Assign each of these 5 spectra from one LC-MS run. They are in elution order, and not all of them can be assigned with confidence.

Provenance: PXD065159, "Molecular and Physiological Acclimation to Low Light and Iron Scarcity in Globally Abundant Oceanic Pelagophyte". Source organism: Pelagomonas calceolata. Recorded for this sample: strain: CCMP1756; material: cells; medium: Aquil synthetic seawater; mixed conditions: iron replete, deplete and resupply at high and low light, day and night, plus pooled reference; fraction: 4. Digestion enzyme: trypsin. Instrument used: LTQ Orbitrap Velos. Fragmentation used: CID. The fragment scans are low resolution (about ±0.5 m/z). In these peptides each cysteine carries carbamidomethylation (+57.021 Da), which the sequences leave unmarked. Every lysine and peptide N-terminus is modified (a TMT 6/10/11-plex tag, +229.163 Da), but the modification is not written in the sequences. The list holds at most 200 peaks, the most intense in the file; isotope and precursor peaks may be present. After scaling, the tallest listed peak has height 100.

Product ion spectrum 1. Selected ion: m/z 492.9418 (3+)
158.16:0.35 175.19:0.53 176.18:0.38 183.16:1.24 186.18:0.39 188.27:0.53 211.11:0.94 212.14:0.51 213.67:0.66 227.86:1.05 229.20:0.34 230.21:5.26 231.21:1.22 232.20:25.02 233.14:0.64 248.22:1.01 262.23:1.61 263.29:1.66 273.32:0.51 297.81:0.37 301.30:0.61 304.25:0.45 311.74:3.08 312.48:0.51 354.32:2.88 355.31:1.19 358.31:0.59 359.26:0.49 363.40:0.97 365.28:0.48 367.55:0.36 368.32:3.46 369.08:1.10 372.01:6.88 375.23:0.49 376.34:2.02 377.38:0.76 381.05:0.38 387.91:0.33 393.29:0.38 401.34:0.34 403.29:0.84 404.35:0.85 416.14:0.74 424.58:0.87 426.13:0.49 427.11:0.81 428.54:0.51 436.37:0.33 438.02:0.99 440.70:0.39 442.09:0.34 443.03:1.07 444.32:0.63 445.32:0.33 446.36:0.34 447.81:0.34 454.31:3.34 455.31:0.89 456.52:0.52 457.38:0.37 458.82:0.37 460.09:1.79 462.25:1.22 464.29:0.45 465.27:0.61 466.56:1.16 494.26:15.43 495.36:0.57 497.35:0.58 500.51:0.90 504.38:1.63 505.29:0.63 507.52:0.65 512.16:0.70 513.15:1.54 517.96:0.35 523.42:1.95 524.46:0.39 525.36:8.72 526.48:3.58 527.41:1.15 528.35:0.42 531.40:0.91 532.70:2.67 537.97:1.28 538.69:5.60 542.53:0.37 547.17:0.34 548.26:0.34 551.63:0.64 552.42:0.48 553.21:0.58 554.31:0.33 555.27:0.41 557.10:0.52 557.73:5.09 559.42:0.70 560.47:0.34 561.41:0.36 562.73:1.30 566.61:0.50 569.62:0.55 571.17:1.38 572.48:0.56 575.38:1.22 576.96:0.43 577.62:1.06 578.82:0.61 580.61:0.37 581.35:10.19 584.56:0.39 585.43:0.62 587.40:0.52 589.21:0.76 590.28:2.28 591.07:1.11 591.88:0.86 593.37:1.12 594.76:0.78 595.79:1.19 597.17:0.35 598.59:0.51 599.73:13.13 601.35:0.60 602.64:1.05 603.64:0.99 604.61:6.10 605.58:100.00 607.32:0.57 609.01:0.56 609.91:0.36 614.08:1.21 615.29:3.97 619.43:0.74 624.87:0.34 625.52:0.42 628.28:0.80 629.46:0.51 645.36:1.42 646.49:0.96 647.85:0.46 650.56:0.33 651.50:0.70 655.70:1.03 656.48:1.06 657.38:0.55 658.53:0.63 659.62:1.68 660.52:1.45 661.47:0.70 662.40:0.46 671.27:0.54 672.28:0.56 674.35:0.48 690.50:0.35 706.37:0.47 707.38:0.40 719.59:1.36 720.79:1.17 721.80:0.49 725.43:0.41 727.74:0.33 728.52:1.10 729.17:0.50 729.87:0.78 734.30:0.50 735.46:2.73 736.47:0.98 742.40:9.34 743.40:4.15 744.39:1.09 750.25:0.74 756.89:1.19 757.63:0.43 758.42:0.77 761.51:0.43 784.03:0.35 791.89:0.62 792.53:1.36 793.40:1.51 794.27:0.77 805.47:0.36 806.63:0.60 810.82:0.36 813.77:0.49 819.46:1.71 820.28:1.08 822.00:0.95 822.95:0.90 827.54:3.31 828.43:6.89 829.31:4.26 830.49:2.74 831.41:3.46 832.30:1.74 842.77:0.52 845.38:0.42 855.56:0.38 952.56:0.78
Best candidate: SHAPLPNQVER
Probability correct: 40%
Measured neutral mass: 1475.804 Da
Identified fragments:
mz,ion
742.40,y6
372.01,y6 2+
454.31,b2
525.36,b3
311.74,b4 2+
735.46,b5
368.32,b5 2+
455.31,b2 13C
526.48,b3 13C
736.47,b5 13C
743.40,y6 13C

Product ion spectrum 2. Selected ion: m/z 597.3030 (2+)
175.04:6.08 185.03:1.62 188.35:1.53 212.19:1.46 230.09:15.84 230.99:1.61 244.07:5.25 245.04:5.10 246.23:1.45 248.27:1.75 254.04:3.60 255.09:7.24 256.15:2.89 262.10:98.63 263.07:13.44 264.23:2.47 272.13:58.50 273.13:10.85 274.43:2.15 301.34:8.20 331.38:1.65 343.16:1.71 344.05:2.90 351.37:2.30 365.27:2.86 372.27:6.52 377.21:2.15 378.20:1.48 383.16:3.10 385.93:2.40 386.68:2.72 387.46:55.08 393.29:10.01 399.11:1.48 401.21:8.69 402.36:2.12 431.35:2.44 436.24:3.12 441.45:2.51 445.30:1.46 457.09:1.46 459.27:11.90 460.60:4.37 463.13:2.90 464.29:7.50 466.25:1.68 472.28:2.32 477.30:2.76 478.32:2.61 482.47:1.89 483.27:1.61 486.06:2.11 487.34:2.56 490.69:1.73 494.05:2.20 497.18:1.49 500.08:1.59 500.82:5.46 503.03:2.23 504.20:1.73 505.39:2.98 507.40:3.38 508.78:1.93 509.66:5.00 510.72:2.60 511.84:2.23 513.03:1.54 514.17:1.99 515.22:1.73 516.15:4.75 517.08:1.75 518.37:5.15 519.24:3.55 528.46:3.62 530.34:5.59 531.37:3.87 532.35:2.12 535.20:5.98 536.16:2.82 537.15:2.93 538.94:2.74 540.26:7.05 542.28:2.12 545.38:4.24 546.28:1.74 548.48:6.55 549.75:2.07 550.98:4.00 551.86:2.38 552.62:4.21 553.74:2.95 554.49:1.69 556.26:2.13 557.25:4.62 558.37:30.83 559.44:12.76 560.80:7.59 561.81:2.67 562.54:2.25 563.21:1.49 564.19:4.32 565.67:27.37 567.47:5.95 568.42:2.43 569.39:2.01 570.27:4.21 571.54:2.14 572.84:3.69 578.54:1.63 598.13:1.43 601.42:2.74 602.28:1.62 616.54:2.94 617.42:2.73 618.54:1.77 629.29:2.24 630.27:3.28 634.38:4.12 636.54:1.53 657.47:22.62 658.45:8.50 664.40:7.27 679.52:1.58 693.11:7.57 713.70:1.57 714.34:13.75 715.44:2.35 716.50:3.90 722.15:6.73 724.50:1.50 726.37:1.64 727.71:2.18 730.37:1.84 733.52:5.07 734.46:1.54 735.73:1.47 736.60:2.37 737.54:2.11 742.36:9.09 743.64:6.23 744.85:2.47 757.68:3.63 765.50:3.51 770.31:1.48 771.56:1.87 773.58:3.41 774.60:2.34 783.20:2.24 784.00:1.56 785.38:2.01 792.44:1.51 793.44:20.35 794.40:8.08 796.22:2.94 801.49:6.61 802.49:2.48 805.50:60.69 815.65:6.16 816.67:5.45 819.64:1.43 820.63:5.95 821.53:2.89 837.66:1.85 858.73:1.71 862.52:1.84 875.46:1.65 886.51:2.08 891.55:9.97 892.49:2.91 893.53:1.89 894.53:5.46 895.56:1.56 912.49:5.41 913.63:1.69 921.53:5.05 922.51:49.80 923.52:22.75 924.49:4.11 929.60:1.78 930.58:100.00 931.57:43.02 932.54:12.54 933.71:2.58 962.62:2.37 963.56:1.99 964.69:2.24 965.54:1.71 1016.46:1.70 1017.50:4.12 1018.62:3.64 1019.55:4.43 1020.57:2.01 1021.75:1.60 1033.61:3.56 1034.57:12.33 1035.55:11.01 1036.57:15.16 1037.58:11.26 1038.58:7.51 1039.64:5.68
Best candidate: YAEAEEPR
Probability correct: 90%
Mods: only the fixed ones | Molecular formula: C49[13C]4H81N12[15N]O18 | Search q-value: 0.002 | Protein match: Sec1 family domain-containing protein 1 (PECAL_4P27680, A0A8J2SXQ4) | Protein's organism: Pelagomonas calceolata | Measured neutral mass: 1192.591 Da
Identified fragments:
mz,ion
272.13,y2
401.21,y3
530.34,y4
601.42,y5
301.34,y5 2+
801.49,y7
393.29,b1
464.29,b2
664.40,b4
793.44,b5
922.51,b6
1019.55,b7
365.27,a1
402.36,y3 13C
794.40,b5 13C
802.49,y7 13C
923.52,b6 13C
1020.57,b7 13C

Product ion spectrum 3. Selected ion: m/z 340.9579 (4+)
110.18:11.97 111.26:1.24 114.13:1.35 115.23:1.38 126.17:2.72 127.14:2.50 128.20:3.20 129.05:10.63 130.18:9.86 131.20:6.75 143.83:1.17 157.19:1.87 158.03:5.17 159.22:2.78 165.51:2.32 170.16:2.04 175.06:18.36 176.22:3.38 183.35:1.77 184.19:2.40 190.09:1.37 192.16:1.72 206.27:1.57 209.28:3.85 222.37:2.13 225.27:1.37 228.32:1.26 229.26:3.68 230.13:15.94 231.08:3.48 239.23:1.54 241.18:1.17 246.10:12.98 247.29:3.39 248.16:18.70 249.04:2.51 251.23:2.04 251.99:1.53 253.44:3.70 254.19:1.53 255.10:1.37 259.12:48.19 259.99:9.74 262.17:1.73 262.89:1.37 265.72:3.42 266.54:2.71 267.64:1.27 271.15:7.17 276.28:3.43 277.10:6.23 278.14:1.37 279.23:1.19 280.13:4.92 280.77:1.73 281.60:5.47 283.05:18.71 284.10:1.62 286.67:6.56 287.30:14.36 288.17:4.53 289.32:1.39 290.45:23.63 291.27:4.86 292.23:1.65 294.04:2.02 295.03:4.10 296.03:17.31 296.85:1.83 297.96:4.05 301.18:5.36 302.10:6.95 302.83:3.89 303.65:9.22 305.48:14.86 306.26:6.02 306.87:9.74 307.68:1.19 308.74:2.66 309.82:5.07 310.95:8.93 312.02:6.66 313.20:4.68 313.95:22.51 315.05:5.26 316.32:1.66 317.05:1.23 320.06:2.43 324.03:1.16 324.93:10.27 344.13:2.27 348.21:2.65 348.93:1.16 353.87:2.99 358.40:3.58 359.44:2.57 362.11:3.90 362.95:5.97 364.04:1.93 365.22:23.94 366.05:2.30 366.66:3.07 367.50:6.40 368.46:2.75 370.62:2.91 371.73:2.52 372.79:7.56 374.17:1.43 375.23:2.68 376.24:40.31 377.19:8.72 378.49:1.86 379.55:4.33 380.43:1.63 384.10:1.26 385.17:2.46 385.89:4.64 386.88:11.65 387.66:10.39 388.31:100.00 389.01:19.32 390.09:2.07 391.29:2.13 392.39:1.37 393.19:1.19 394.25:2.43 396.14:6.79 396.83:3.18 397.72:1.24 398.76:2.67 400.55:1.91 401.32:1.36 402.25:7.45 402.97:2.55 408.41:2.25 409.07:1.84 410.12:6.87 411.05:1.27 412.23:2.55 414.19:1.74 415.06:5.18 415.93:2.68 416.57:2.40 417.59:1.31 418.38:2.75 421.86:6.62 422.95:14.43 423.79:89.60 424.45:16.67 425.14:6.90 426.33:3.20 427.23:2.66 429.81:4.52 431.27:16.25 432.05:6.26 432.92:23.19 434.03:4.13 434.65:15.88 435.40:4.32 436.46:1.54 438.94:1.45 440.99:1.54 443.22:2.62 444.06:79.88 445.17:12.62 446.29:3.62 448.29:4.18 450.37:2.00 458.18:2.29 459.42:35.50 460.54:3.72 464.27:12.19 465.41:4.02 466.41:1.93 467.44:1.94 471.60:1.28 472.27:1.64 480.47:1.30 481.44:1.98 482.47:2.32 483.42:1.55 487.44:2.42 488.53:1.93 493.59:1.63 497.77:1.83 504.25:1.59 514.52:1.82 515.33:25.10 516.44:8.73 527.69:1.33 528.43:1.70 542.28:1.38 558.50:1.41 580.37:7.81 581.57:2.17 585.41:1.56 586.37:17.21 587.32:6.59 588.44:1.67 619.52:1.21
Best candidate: unidentified
Measured neutral mass: 1359.802 Da

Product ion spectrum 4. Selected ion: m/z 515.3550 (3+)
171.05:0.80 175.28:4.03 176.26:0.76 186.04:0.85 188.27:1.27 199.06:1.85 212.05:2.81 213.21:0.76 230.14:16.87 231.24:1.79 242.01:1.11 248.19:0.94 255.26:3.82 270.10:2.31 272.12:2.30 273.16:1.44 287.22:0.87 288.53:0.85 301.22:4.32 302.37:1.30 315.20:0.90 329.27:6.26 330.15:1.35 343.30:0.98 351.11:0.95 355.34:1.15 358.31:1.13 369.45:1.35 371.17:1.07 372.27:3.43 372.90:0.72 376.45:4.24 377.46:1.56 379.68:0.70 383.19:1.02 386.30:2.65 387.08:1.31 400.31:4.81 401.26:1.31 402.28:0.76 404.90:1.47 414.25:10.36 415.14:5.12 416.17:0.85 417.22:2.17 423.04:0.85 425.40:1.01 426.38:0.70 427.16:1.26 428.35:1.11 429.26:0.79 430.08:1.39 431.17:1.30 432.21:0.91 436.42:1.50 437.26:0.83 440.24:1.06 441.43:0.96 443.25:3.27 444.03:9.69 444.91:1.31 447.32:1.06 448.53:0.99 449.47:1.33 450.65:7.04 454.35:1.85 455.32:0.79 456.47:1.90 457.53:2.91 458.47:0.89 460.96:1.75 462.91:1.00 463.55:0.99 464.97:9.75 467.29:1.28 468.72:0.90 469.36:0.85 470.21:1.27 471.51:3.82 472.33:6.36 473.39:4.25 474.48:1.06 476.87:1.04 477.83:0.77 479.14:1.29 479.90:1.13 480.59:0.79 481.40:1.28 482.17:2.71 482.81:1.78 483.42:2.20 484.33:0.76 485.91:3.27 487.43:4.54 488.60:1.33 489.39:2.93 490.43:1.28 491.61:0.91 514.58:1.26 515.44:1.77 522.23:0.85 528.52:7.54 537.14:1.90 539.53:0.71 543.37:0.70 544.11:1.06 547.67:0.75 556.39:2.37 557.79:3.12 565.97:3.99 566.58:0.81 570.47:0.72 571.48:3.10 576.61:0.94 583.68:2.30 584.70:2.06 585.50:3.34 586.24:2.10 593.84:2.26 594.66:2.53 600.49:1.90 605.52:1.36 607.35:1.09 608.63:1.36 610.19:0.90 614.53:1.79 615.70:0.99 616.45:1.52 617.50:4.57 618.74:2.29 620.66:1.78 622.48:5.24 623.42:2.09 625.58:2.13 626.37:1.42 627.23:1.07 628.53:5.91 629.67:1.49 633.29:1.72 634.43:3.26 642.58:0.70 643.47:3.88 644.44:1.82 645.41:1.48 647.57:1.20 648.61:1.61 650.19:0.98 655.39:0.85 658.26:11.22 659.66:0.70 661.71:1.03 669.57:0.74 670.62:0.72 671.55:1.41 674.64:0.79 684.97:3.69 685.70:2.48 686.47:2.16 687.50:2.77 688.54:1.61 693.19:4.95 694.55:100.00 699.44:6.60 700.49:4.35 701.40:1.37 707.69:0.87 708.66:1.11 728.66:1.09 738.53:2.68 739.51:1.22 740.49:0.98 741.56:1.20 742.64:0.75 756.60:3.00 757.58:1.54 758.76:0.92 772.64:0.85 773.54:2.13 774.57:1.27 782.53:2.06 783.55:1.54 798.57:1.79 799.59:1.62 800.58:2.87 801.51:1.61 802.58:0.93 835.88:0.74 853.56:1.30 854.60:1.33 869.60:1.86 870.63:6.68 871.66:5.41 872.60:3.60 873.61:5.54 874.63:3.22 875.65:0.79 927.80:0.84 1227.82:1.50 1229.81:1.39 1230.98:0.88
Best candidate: ALKGVQLK
Probability correct: 90%
Mods: only the fixed ones | Molecular formula: C63[13C]12H133N14[15N]3O16 | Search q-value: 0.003 | Measured neutral mass: 1543.043 Da
Identified fragments:
mz,ion
376.45,y1
489.39,y2
617.50,y3
773.54,y5
565.97,y6 2+
622.48,y7 2+
301.22,b1
414.25,b2
528.52,b6 2+
377.46,y1 13C
490.43,y2 13C
774.57,y5 13C

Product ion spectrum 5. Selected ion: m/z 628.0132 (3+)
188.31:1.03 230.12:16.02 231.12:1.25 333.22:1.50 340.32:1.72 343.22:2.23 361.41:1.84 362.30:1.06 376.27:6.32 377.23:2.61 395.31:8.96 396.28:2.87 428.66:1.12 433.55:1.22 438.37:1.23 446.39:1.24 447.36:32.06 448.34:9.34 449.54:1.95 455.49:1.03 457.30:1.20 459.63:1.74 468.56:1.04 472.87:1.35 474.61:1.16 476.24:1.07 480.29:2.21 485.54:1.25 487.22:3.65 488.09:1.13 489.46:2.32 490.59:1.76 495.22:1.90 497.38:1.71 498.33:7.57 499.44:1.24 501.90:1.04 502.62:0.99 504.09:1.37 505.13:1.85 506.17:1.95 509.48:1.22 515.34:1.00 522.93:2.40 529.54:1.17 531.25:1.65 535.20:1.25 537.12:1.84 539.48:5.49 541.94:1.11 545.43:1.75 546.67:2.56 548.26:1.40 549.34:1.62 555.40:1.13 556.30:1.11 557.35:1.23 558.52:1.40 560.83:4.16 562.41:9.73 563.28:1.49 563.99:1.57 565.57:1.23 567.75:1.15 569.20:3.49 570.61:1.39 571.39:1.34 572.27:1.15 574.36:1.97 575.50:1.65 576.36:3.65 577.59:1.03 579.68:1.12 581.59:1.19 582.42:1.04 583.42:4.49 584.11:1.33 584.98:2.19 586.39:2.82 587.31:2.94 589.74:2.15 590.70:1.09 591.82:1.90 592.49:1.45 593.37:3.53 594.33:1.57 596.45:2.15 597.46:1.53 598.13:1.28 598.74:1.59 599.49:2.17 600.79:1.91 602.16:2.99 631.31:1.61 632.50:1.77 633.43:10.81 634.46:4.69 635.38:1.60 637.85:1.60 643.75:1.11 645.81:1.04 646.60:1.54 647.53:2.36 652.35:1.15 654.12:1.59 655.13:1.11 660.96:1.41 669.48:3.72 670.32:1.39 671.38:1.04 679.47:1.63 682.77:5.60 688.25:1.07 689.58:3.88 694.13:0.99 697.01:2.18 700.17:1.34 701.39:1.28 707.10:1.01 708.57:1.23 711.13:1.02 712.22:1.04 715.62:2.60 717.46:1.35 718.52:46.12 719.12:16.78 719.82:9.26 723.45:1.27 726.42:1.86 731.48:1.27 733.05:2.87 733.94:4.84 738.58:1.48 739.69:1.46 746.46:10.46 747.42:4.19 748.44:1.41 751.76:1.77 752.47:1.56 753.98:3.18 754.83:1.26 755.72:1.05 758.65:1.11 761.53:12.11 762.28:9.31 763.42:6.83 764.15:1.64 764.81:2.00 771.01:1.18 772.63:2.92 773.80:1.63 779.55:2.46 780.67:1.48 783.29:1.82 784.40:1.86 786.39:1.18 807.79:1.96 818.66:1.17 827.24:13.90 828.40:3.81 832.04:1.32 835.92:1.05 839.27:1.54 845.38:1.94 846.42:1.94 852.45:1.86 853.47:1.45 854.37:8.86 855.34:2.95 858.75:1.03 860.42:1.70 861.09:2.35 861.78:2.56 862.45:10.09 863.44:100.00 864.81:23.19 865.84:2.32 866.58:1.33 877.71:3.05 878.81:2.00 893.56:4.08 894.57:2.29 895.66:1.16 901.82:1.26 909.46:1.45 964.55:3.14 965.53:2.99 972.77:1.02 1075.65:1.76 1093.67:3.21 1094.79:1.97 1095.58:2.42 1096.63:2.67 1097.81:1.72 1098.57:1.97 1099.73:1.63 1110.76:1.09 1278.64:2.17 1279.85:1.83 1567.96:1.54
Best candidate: MGSAGLFAERADAK
Probability correct: 99%
Mods: only the fixed ones | Molecular formula: C76[13C]8H138N20[15N]2O24S | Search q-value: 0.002 | Measured neutral mass: 1881.018 Da
Identified fragments:
mz,ion
376.27,y1
447.36,y2
562.41,y3
633.43,y4
395.31,y5 2+
689.58,y11 2+
733.05,y12 2+
761.53,y13 2+
576.36,b4
746.46,b6
893.56,b7
964.55,b8
1093.67,b9
718.52,b12 2+
753.98,b13 2+
448.34,y2 13C
563.28,y3 13C
634.46,y4 13C
747.42,b6 13C
894.57,b7 13C
1094.79,b9 13C